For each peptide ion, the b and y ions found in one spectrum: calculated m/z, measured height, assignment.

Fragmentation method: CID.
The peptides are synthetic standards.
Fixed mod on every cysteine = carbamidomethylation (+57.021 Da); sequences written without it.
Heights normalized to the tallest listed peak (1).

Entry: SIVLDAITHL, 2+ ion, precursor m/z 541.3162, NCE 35
201.123 0.28 = b2 / 269.161 0.10 = y2 / 300.192 0.27 = b3 / 370.208 0.15 = y3 / 391.724 0.02 = y7++ / 413.276 0.17 = b4
441.258 0.27 = y8++ / 475.769 0.87 = b9++ / 483.293 0.20 = y4 / 497.800 0.08 = y9++ / 528.303 0.10 = b5 / 554.330 0.13 = y5
599.340 0.10 = b6 / 669.357 0.46 = y6 / 712.424 0.09 = b7 / 782.441 0.57 = y7 / 813.472 0.09 = b8 / 881.509 1.00 = y8
950.531 0.49 = b9

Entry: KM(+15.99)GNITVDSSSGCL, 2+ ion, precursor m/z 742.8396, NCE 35
292.133 0.06 = y2 / 349.154 0.06 = y3 / 380.705 0.02 = b7++ / 436.186 0.07 = y4 / 447.202 0.02 = b4 / 481.734 0.02 = b9++
523.218 0.11 = y5 / 525.250 0.02 = b10++ / 560.286 0.27 = b5 / 568.766 0.02 = b11++ / 597.277 0.04 = b12++ / 610.250 0.23 = y6
661.334 0.20 = b6 / 677.292 0.36 = b13++ / 725.277 1.00 = y7 / 760.402 0.48 = b7 / 824.345 0.14 = y8 / 875.429 0.20 = b8
925.393 0.26 = y9 / 962.461 0.11 = b9 / 1038.477 0.04 = y10 / 1049.493 0.14 = b10 / 1136.525 0.10 = b11 / 1193.547 0.09 = b12
1209.542 0.02 = y12 / 1356.577 0.02 = y13

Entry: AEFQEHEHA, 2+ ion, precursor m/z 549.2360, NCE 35
201.087 0.11 = b2 / 227.114 0.06 = y2 / 348.155 0.05 = b3 / 356.156 0.05 = y3 / 375.662 0.01 = y6++ / 449.196 1.00 = y7++
476.214 0.05 = b4 / 493.215 0.26 = y4 / 504.712 0.55 = b8++ / 513.717 0.36 = y8++ / 605.257 0.07 = b5 / 622.258 0.23 = y5
742.315 0.09 = b6 / 750.317 0.16 = y6 / 871.358 0.05 = b7 / 897.385 0.27 = y7

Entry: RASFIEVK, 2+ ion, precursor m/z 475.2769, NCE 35
147.113 0.08 = y1 / 228.146 0.07 = b2 / 246.181 0.46 = y2 / 352.690 0.02 = b6++ / 375.224 0.01 = y3 / 462.246 0.03 = b4
575.330 0.09 = b5 / 704.373 1.00 = b6 / 793.445 0.02 = y7 / 803.441 0.24 = b7

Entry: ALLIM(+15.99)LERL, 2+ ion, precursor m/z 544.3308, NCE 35
185.128 0.16 = b2 / 288.203 0.27 = y2 / 298.213 0.32 = b3 / 339.186 0.04 = y5++ / 395.728 0.08 = y6++ / 411.297 0.17 = b4
417.246 0.28 = y3 / 452.270 1.00 = y7++ / 478.784 0.78 = b8++ / 508.812 0.04 = y8++ / 530.330 0.31 = y4 / 558.332 0.11 = b5
671.416 0.12 = b6 / 677.365 0.84 = y5 / 790.449 0.51 = y6 / 800.459 0.18 = b7 / 903.533 0.36 = y7 / 956.560 0.07 = b8